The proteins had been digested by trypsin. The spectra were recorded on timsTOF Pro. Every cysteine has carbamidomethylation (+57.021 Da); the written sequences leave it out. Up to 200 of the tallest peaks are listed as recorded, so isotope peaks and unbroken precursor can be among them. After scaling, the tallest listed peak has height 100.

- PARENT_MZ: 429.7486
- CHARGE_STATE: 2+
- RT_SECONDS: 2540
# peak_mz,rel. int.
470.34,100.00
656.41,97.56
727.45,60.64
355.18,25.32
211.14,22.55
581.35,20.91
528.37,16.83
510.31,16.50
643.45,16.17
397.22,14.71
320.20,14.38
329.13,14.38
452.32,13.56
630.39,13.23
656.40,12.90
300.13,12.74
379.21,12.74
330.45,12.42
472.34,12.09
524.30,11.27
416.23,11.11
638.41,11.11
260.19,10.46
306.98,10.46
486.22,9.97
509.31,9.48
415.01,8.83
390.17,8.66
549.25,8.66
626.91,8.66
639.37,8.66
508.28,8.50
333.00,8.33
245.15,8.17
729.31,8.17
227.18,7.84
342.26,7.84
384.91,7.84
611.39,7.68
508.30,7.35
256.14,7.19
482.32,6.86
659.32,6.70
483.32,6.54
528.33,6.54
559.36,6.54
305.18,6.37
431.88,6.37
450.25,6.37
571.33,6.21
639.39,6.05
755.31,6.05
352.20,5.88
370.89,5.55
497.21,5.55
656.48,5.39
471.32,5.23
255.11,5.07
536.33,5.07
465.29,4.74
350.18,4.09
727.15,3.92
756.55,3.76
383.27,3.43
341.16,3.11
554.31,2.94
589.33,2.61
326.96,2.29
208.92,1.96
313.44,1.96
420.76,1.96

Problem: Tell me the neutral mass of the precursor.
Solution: Subtract 1.00728 from the m/z and multiply the result by 2: 857.483 Da.

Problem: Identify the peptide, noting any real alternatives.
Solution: MAWPLIK (95%)

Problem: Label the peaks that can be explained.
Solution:
320.20,y5-NH3 2+
355.18,int. AWP
452.32,y4-H2O
470.34,y4
486.22,b4
510.31,int. WPLI
639.39,y5-NH3
656.41,y5
727.45,y6